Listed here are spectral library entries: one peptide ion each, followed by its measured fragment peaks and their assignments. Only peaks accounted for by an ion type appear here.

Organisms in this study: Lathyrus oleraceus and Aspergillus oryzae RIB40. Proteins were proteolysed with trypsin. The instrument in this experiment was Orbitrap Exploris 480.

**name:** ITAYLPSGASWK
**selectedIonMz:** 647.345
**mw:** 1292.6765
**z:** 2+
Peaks
m/z 129.102, Int. 7 y(1)-H2O | m/z 136.077, Int. 21 Y immonium | m/z 155.083, Int. 10 int. TA-H2O |
m/z 173.093, Int. 11 int. TA | m/z 187.144, Int. 13 a(2) | m/z 197.128, Int. 26 b(2)-H2O |
m/z 215.139, Int. 13 b(2) | m/z 268.166, Int. 28 b(3)-H2O | m/z 277.158, Int. 8 int. YL |
m/z 336.158, Int. 19 int. TAY | m/z 400.182, Int. 16 int. PSGAS | m/z 420.223, Int. 8 y(3) |
m/z 421.246, Int. 9 a(4) | m/z 449.245, Int. 20 b(4) | m/z 732.370, Int. 100 y(7) |
m/z 845.464, Int. 14 y(8) | m/z 1008.533, Int. 13 y(9) | m/z 1079.561, Int. 30 y(10) |
m/z 1180.601, Int. 8 y(11)
$$$$
Match probability: 0.99

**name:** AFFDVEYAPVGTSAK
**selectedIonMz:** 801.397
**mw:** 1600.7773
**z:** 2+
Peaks
m/z 120.081, Int. 70 F immonium | m/z 191.118, Int. 50 a(2) | m/z 219.113, Int. 53 b(2) |
m/z 229.119, Int. 11 int. VE | m/z 263.102, Int. 14 int. FD | m/z 463.254, Int. 18 y(5) |
m/z 481.211, Int. 27 b(4) | m/z 659.373, Int. 100 y(7) | m/z 730.412, Int. 43 y(8) |
m/z 893.475, Int. 54 y(9) | m/z 1022.512, Int. 64 y(10) | m/z 1121.598, Int. 20 y(11) |
m/z 1236.624, Int. 28 y(12) | m/z 1383.685, Int. 13 y(13)
$$$$
Match probability: 0.99

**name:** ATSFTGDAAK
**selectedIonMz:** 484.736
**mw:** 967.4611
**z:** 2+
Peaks
m/z 120.081, Int. 33 F immonium | m/z 129.103, Int. 36 y(1)-H2O | m/z 130.087, Int. 19 y(1)-NH3 |
m/z 145.098, Int. 64 a(2) | m/z 147.113, Int. 38 y(1) | m/z 155.082, Int. 27 b(2)-H2O |
m/z 173.093, Int. 49 b(2) | m/z 242.114, Int. 30 b(3)-H2O | m/z 244.094, Int. 23 int. GDA |
m/z 289.188, Int. 34 y(3) | m/z 389.690, Int. 33 y(8)-H2O(2+) | m/z 461.238, Int. 47 y(5) |
m/z 562.281, Int. 80 y(6) | m/z 709.359, Int. 47 y(7) | m/z 796.383, Int. 100 y(8)
$$$$
Match probability: 0.99

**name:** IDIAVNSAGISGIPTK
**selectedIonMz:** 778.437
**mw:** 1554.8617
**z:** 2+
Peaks
m/z 147.113, Int. 10 y(1) | m/z 201.125, Int. 10 a(2) | m/z 229.119, Int. 33 b(2) |
m/z 300.157, Int. 17 int. DIA | m/z 342.202, Int. 37 b(3) | m/z 345.213, Int. 100 y(3) |
m/z 399.224, Int. 26 int. DIAV | m/z 413.239, Int. 33 b(4) | m/z 512.315, Int. 10 b(5) |
m/z 602.353, Int. 13 y(6) | m/z 772.464, Int. 18 y(8) | m/z 843.499, Int. 16 y(9) |
m/z 930.524, Int. 22 y(10) | m/z 1027.543, Int. 10 y(11)-NH3 | m/z 1044.583, Int. 55 y(11) |
m/z 1143.635, Int. 24 y(12) | m/z 1214.682, Int. 22 y(13)
$$$$
Match probability: 0.99

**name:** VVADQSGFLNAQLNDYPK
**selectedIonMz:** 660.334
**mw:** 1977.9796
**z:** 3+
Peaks
m/z 120.081, Int. 97 F immonium | m/z 129.103, Int. 24 y(1)-H2O | m/z 130.087, Int. 28 y(1)-NH3 |
m/z 136.077, Int. 30 Y immonium | m/z 171.149, Int. 100 a(2) | m/z 199.144, Int. 78 b(2) |
m/z 228.135, Int. 43 int. LN | m/z 244.166, Int. 98 y(2) | m/z 407.230, Int. 42 y(3) |
m/z 636.299, Int. 61 y(5) | m/z 749.388, Int. 87 y(6) | m/z 804.390, Int. 67 b(8) |
m/z 860.410, Int. 52 y(7)-NH3 | m/z 877.448, Int. 66 y(7) | m/z 948.480, Int. 40 y(8) |
m/z 949.489, Int. 46 y(8) iso1 | m/z 1062.529, Int. 60 y(9)
$$$$
Match probability: 0.99